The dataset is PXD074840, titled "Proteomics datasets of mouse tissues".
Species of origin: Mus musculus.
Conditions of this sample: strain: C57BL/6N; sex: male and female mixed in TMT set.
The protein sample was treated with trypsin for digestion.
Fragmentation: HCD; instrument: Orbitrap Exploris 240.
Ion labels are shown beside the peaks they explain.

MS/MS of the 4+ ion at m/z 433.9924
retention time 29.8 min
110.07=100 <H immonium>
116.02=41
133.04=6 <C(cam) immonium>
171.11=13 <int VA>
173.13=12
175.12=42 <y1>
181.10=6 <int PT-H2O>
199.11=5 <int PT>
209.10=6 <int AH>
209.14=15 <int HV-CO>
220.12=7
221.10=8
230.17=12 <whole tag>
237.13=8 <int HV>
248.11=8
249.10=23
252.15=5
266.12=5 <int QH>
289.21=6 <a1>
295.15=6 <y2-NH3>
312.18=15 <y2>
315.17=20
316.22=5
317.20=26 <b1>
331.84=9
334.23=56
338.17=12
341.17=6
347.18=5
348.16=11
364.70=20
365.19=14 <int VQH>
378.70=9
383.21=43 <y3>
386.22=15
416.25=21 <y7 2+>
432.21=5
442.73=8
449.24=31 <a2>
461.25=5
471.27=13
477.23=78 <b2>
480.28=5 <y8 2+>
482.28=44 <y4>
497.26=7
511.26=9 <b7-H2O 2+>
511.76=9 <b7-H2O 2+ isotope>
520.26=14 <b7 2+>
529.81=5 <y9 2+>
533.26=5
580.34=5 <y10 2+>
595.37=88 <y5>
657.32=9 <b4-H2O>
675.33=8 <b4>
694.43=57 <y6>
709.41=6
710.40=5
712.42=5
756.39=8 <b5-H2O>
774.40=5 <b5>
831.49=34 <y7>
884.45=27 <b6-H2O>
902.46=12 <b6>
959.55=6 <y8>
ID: [+229.1629]-SC[+57.0215]PTVQHVLVAHR (high)
Mods: a TMT 6/10/11-plex tag on the N-terminus and carbamidomethylation on C2
Chemical formula: C72[13C]4H126N23[15N]O20S
Theoretical neutral mass: 1731.9405 Da
Backbone bonds with an ion: 12 of 12
From protein: Acetyl-coenzyme A synthetase 2-like, mitochondrial (Acss1, Q99NB1)
Measured neutral mass: 1731.940 Da
Order not fixed by the main ion series: none